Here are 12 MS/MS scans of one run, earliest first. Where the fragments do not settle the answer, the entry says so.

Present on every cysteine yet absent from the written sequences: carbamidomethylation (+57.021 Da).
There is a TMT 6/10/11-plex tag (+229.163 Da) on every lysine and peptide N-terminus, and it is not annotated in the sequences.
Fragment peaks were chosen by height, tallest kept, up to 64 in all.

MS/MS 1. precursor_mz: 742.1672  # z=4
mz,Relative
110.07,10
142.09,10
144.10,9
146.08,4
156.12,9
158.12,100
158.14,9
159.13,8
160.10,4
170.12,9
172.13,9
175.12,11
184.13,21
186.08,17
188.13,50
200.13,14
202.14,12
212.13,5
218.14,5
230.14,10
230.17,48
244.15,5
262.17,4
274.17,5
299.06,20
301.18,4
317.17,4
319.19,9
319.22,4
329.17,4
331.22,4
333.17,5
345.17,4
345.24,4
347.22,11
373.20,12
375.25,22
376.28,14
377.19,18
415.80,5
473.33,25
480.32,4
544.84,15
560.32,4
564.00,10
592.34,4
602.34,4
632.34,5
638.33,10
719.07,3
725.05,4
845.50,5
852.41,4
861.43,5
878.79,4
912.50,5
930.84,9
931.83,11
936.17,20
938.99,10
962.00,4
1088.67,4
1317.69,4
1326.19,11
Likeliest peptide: GEKEEEDKEDEEKPK selected as M+1 - very likely
Explained intensity: 21%; Backbone bonds with an ion: 6 of 14; Source protein: Heat shock protein HSP 90-beta (Hsp90ab1, P11499); Taxon: Mus musculus; Order not fixed by the main ion series: G1-D7, K8-D10
What each peak is:
376.28  y1
473.33  y2
415.80  y3++
480.32  y4++
1088.67  y5
544.84  y5++
845.50  y8++
564.00  y8+++
638.33  b7++
938.99  b10++
230.17  cleaved tag

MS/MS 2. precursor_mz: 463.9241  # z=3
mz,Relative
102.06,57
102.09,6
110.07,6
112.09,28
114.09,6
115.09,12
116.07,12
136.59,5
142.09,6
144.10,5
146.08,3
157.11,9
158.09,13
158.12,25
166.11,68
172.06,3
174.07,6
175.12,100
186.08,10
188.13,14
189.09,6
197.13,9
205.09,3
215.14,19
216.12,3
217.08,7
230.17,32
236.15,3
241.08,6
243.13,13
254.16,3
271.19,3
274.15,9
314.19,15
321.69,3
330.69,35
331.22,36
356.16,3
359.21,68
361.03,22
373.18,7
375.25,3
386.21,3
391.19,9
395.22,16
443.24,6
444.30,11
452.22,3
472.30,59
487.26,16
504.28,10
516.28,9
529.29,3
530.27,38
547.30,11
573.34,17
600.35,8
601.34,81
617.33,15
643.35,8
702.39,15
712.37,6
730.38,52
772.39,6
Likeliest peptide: EVE[Methyl]ESLERR - toss-up
What each peak is:
175.12  y1
331.22  y2
166.11  y2++
573.34  y4
330.69  y5++
395.22  y6++
516.28  y8++
359.21  b1
601.34  b3
730.38  b4
157.11  y1-H2O
158.09  y1-NH3
314.19  y2-NH3
443.24  y3-NH3
643.35  y5-NH3
321.69  y5-H2O++
772.39  y6-NH3
386.21  y6-H2O++
712.37  b4-H2O
702.39  a4
189.09  int ES-CO
215.14  int VE[Methyl]-CO
217.08  int ES
243.13  int VE[Methyl]
102.06  E immonium
112.09  R-NH3 immonium
230.17  cleaved tag

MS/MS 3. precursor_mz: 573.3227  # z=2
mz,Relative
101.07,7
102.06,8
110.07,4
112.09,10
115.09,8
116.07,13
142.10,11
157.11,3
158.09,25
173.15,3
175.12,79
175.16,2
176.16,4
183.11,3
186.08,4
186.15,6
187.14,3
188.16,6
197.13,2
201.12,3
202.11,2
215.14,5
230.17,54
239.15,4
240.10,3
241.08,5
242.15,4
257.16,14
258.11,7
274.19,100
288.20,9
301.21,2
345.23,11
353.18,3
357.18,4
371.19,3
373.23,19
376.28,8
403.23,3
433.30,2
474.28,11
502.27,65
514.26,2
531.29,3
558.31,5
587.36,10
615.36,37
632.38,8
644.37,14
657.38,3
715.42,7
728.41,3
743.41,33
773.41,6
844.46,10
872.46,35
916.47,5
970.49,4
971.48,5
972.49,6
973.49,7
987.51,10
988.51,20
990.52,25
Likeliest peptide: E[Methyl]EIQEVR - very likely
Explained intensity: 73%; Backbone bonds with an ion: 6 of 6; Order not fixed by the main ion series: none
What each peak is:
175.12  y1
274.19  y2
403.23  y3
531.29  y4
644.37  y5
773.41  y6
373.23  b1
502.27  b2
615.36  b3
743.41  b4
872.46  b5
157.11  y1-H2O
158.09  y1-NH3
257.16  y2-NH3
514.26  y4-NH3
345.23  a1
474.28  a2
587.36  a3
715.42  a4
844.46  a5
240.10  int QE-H2O
242.15  int IQ
258.11  int QE
353.18  int EIQ-H2O
357.18  int QEV
371.19  int EIQ
101.07  Q immonium
102.06  E immonium
112.09  R-NH3 immonium
230.17  cleaved tag

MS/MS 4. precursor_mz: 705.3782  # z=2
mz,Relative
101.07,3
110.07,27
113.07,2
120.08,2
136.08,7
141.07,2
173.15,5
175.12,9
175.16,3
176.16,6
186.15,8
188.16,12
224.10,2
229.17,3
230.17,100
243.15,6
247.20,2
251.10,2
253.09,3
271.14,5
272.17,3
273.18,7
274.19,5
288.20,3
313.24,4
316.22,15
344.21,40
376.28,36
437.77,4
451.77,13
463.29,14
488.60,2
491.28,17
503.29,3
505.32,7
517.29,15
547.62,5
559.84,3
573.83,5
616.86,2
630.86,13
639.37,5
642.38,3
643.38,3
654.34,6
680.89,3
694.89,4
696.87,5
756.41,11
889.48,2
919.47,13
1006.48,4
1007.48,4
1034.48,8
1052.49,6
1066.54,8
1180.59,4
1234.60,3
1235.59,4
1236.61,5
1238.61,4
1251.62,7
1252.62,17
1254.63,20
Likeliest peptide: NFYD[Dehydrated]GPEK - very likely
Explained intensity: 51%; Backbone bonds with an ion: 5 of 7; Source protein: NADH dehydrogenase [ubiquinone] 1 beta subcomplex subunit 5, mitochondrial (Ndufb5, Q9CQH3); Taxon: Mus musculus; Order not fixed by the main ion series: D4-P6
What each peak is:
376.28  y1
505.32  y2
756.41  y5
919.47  y6
1066.54  y7
344.21  b1
491.28  b2
654.34  b3
1034.48  b7
316.22  a1
463.29  a2
1006.48  a7
696.87  parent-NH3++
120.08  F immonium
136.08  Y immonium
230.17  cleaved tag
1007.48  a7 M+1

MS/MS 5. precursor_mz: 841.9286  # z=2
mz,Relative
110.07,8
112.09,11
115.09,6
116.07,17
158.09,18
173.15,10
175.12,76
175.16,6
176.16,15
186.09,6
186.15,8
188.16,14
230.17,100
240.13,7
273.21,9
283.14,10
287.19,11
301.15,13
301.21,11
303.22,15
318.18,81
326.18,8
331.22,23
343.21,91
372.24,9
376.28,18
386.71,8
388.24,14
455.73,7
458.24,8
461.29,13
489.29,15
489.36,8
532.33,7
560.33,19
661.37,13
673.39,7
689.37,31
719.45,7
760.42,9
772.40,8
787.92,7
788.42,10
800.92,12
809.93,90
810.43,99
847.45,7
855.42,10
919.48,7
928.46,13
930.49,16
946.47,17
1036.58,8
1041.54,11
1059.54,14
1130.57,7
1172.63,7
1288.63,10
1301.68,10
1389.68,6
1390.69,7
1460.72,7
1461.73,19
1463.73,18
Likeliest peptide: TGTAEM[Oxidation]SSILEE[Methyl]R - very likely
Explained intensity: 62%; Backbone bonds with an ion: 10 of 12; Source protein: ATP synthase F(1) complex subunit alpha, mitochondrial (Atp5f1a, Q03265); Taxon: Mus musculus; Order not fixed by the main ion series: I9-E11
What each peak is:
175.12  y1
318.18  y2
673.39  y5
760.42  y6
847.45  y7
331.22  b1
388.24  b2
489.29  b3
560.33  b4
689.37  b5
158.09  y1-NH3
301.15  y2-NH3
930.49  y8-CH4SO
1130.57  y10-CH4SO
1288.63  y12-CH4SO
772.40  b6-CH4SO
946.47  b8-CH4SO
1172.63  b10-CH4SO
1301.68  b11-CH4SO
303.22  a1
461.29  a3
532.33  a4
661.37  a5
809.93  parent-CH4SO++
112.09  R-NH3 immonium
230.17  cleaved tag
810.43  parent-CH4SO++ M+1

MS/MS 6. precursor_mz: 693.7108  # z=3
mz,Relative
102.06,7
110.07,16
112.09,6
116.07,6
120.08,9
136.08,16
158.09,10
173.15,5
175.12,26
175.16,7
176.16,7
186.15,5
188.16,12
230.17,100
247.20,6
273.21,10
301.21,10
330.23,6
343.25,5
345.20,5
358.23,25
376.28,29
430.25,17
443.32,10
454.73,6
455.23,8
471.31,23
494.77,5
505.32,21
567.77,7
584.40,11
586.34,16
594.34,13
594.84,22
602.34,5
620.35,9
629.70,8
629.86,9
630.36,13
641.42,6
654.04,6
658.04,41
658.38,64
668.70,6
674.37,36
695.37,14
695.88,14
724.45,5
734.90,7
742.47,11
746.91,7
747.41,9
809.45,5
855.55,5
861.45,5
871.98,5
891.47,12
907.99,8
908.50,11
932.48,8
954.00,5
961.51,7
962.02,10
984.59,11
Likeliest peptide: no confident match

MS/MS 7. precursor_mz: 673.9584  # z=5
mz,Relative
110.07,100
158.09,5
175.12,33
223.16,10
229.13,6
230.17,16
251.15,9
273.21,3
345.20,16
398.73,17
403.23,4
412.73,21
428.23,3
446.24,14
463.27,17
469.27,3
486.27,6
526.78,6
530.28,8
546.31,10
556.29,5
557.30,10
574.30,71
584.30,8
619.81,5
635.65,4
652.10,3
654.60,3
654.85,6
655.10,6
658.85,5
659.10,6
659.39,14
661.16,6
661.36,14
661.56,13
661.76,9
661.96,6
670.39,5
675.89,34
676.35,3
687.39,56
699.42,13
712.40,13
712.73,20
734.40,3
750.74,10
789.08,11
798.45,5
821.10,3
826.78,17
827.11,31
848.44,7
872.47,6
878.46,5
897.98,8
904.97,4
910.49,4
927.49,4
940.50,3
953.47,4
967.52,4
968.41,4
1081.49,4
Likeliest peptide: DTQLHLDDALRGQDD[Dehydrated]LKEQLAM[Oxidation]VER - toss-up / DTQLHLDDALRGQD[Dehydrated]DLKEQLAM[Oxidation]VER - long shot / DTQLHLDDALRGQDDLKE[Dehydrated]QLAM[Oxidation]VER - long shot
Source protein: Myosin-4 (Myh4, Q5SX39); Taxon: Mus musculus
What each peak is (top candidate):
175.12  y1
403.23  y3
345.20  b1
446.24  b2
574.30  b3
687.39  b4
412.73  b5++
469.27  b6++
526.78  b7++
584.30  b8++
619.81  b9++
635.65  b15+++
158.09  y1-NH3
486.27  y4-CH4SO
557.30  y5-CH4SO
670.39  y6-CH4SO
798.45  y7-CH4SO
927.49  y8-CH4SO
428.23  b2-H2O
556.29  b3-H2O
546.31  a3
659.39  a4
661.16  parent-CH4SO^5
223.16  int LH-CO
251.15  int LH
110.07  H immonium
230.17  cleaved tag
661.36  parent-CH4SO^5 M+1
661.56  parent-CH4SO^5 M+2
661.76  parent-CH4SO^5 M+3

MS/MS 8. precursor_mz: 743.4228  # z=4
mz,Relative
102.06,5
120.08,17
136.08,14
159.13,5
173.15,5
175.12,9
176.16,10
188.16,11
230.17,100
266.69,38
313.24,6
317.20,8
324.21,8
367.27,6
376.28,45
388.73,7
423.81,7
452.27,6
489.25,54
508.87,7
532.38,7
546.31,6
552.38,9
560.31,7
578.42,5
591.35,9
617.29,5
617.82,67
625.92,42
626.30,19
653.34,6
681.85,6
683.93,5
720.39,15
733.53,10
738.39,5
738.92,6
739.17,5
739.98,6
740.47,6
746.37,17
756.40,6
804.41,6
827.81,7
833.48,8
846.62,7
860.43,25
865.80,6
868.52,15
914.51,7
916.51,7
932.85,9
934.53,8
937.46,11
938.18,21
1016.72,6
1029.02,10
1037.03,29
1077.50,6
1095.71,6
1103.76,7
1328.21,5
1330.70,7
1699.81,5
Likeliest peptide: SGDGKSEDAGELDFSGLLKK selected as M+1 - near certain
Explained intensity: 60%; Backbone bonds with an ion: 14 of 19; Source protein: Myosin-binding protein C, fast-type (Mybpc2, Q5XKE0); Taxon: Mus musculus; Order not fixed by the main ion series: G2-D3, G4-K5, S6-E7, L12-D13, G16-L17
What each peak is:
376.28  y1
733.53  y2
367.27  y2++
846.62  y3
423.81  y3++
1016.72  y5
508.87  y5++
1103.76  y6
552.38  y6++
625.92  y7++
739.98  y9++
868.52  y12++
827.81  y17+++
317.20  b1
489.25  b3
452.27  b5++
560.31  b7++
617.82  b8++
653.34  b9++
681.85  b10++
746.37  b11++
860.43  b13++
738.92  parent-NH3++++
102.06  E immonium
120.08  F immonium
230.17  cleaved tag
739.17  parent-NH3++++ M+1
740.47  y9++ M+1

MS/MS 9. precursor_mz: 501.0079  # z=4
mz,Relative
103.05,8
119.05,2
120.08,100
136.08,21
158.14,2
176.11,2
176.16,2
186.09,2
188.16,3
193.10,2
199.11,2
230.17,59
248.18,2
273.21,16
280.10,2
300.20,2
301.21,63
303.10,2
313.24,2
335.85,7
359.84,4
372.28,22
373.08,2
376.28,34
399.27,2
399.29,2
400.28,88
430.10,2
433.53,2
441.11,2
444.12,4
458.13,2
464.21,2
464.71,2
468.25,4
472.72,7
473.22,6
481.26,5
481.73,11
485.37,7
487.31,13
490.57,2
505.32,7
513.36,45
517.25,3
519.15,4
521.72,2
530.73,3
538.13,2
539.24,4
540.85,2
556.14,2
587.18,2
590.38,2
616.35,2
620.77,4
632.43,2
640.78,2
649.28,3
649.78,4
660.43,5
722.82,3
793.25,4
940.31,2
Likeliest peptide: AVLFTYDQYQEK with a calcium ion in place of two protons (+37.947 Da) (unlocalised) - very likely
What each peak is:
376.28  y1
505.32  y2
539.24  y6++
620.77  y7++
301.21  b1
400.28  b2
513.36  b3
660.43  b4
487.31  y2-H2O
616.35  y3-NH3
530.73  y6-NH3++
273.21  a1
372.28  a2
485.37  a3
632.43  a4
120.08  F immonium
136.08  Y immonium
230.17  cleaved tag

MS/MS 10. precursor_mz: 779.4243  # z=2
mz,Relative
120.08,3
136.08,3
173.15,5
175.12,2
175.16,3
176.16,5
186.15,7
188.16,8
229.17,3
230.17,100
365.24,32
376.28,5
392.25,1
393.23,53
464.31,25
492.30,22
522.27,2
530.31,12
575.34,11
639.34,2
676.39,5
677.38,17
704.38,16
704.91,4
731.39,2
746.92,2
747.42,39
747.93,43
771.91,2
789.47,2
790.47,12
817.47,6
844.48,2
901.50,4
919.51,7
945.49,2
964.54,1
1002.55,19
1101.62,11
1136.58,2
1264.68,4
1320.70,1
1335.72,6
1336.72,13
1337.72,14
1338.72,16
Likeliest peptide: YVM[Oxidation]ELFD[Dehydrated]GK - very likely
Explained intensity: 80%; Backbone bonds with an ion: 7 of 8; Source protein: Myomesin-1 (Myom1, Q62234); Taxon: Mus musculus; Order not fixed by the main ion series: D7-G8
What each peak is:
376.28  y1
530.31  y3
677.38  y4
790.47  y5
919.51  y6
393.23  b1
492.30  b2
639.34  b3
901.50  y6-H2O
1002.55  y7-CH4SO
1101.62  y8-CH4SO
575.34  b3-CH4SO
704.38  b4-CH4SO
817.47  b5-CH4SO
964.54  b6-CH4SO
365.24  a1
464.31  a2
747.42  parent-CH4SO++
120.08  F immonium
136.08  Y immonium
230.17  cleaved tag
747.93  parent-CH4SO++ M+1

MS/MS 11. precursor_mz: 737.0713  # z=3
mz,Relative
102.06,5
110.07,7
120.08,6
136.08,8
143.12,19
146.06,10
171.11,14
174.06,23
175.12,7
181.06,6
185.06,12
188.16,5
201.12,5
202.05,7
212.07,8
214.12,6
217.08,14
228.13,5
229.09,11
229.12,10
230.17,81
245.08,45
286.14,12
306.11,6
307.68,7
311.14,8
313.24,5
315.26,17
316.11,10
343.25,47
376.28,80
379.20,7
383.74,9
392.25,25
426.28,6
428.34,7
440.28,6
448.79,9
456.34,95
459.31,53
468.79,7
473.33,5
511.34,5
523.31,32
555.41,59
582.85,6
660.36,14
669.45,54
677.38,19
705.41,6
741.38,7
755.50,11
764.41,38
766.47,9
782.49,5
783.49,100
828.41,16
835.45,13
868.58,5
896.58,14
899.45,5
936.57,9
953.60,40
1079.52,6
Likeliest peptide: IIVNNLGIDEASW[Dioxidation]M[Oxidation]K - very likely
Explained intensity: 81%; Backbone bonds with an ion: 12 of 14; Source protein: Ryanodine receptor 1 (Ryr1, E9PZQ0); Taxon: Mus musculus; Order not fixed by the main ion series: I8-E10
What each peak is:
376.28  y1
523.31  y2
741.38  y3
828.41  y4
899.45  y5
343.25  b1
456.34  b2
555.41  b3
669.45  b4
783.49  b5
896.58  b6
953.60  b7
459.31  y2-CH4SO
677.38  y3-CH4SO
764.41  y4-CH4SO
835.45  y5-CH4SO
1079.52  y7-CH4SO
766.47  b5-NH3
936.57  b7-NH3
315.26  a1
428.34  a2
755.50  a5
868.58  a6
143.12  int LG-CO
171.11  int LG
201.12  int ID-CO
214.12  int VN
217.08  int DE-CO
228.13  int NL
229.09  int NN
229.12  int ID
245.08  int DE
286.14  int GID
306.11  int SW[Dioxidation]
316.11  int DEA
102.06  E immonium
230.17  cleaved tag

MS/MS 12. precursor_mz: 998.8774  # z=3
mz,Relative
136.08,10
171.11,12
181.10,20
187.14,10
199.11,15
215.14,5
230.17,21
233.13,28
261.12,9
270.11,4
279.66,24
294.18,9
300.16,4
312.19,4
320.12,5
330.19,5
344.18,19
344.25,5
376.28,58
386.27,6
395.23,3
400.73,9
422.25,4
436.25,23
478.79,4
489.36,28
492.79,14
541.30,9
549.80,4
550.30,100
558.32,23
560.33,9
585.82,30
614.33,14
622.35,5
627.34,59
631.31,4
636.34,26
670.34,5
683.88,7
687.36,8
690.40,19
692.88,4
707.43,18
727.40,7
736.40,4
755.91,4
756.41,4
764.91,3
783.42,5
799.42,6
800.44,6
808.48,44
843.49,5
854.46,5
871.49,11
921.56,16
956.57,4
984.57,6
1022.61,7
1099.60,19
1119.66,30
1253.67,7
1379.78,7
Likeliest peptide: RGDEIALDATISGSPYPTITW[Dioxidation]IK - very likely
Explained intensity: 93%; Backbone bonds with an ion: 20 of 22; Source protein: Titin (Ttn, A2ASS6); Taxon: Mus musculus; Order not fixed by the main ion series: G2-D3, P15-Y16
What each peak is:
376.28  y1
489.36  y2
707.43  y3
808.48  y4
921.56  y5
1022.61  y6
1119.66  y7
560.33  y7++
1379.78  y9
386.27  b1
558.32  b3
279.66  b3++
687.36  b4
344.18  b4++
800.44  b5
400.73  b5++
871.49  b6
436.25  b6++
984.57  b7
492.79  b7++
1099.60  b8
550.30  b8++
585.82  b9++
636.34  b10++
692.88  b11++
736.40  b12++
764.91  b13++
541.30  b3-NH3
670.34  b4-NH3
783.42  b5-NH3
854.46  b6-NH3
1253.67  b10-H2O
627.34  b10-H2O++
683.88  b11-H2O++
727.40  b12-H2O++
755.91  b13-H2O++
799.42  b14-H2O++
843.49  a6
956.57  a7
171.11  int PT-CO
181.10  int PT-H2O
187.14  int TI-CO
199.11  int PT
215.14  int TI
233.13  int PY-CO
261.12  int PY
294.18  int PTI-H2O
300.16  int ALD
312.19  int PTI
320.12  int TW[Dioxidation]
631.31  int PTITW[Dioxidation]
136.08  Y immonium
230.17  cleaved tag
756.41  b13-H2O++ M+1

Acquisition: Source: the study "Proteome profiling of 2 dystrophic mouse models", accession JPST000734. The sample was taken from Mus musculus. Sample conditions: strain: C57BL/6 background; material: tibialis anterior muscle; health: mixed: healthy and Duchenne muscular dystrophy models; time: 80 weeks of age; multiplexed genotypes: wild type, mdx, mdx52 (3 mice each); fraction: IEF fraction 45. The peptides result from digestion with trypsin. Tandem mass spectra were obtained on Q Exactive by means of HCD fragmentation.